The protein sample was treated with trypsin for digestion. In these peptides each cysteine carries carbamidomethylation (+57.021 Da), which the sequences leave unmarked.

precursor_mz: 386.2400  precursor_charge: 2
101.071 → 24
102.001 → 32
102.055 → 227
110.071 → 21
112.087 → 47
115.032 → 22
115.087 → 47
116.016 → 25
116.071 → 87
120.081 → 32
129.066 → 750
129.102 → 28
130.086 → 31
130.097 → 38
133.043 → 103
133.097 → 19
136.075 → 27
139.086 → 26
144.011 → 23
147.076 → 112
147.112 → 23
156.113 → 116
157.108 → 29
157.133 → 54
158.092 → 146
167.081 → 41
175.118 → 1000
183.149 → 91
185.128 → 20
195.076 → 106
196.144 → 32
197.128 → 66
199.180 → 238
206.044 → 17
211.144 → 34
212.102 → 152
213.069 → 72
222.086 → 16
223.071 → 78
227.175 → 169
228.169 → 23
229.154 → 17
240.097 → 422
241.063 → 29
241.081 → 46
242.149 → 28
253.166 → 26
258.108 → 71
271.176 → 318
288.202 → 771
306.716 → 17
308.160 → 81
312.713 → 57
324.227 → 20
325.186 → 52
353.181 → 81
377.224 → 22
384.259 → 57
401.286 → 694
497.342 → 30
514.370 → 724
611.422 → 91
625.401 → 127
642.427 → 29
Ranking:
- EGAIILR: doubtful
- EGAIIIR: doubtful
- EGALILR: doubtful
Leucine and isoleucine cannot be told apart here.
Peak annotations, assuming the first: 175.118 y1; 288.202 y2; 129.066 int(GA); 514.370 y4; 401.286 y3; 240.097 b3-H2O; 271.176 y2-NH3; 199.180 int(II-CO); 102.055 a1; 227.175 int(II); 158.092 y1-NH3; 625.401 y6-NH3; 353.181 b4-H2O; 258.108 b3; 384.259 y3-NH3; 157.133 int(AI-CO); 112.087 Imm-R-NH3; 497.342 y4-NH3; 157.108 y1-H2O; 642.427 y6; 242.149 int(GAI); 101.071 int(GA-CO); 185.128 int(AI)